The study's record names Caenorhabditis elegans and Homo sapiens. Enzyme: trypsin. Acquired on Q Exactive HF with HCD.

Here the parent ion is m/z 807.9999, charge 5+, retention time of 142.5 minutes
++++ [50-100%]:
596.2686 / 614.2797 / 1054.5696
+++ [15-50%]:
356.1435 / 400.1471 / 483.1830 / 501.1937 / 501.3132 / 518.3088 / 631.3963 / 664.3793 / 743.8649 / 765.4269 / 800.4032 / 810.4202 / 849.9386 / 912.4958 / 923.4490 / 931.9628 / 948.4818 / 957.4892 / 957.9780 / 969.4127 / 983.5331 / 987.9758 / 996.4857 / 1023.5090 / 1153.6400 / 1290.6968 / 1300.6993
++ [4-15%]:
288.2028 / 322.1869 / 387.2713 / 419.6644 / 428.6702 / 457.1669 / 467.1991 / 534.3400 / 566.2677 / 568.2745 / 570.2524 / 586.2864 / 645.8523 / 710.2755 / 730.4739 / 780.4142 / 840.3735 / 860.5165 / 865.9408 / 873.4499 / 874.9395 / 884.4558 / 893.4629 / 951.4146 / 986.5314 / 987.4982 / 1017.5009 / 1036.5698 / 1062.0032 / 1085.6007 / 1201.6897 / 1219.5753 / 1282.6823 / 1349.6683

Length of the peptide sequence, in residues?
35 amino acid residues.

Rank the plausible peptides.
MMHTIPEEPVLAHIVSQMENESNQHVAAFTYNVLR 99%

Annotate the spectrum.
288.20: y2
387.27: y3
501.31: y4
664.38: y5
765.43: y6
912.50: y7
983.53: y8
1054.57: y9
1153.64: y10
1290.70: y11
645.85: y11^2
810.42: y14^2
874.94: y15^2
931.96: y16^2
996.49: y17^2
1062.00: y18^2
400.15: b3
501.19: b4
614.28: b5
840.37: b7
969.41: b8
1349.67: b12
743.86: b13^2
800.40: b14^2
849.94: b15^2
893.46: b16^2
957.49: b17^2
1036.57: y9-H2O
865.94: y15-H2O^2
923.45: y16-NH3^2
987.98: y17-NH3^2
483.18: b4-H2O
596.27: b5-H2O
951.41: b8-H2O
884.46: b16-H2O^2
948.48: b17-H2O^2
586.29: a5
322.19: LAH internal
356.14: PEE internal
467.20: SNQH internal
518.31: PVLAH internal
631.40: PVLAHI internal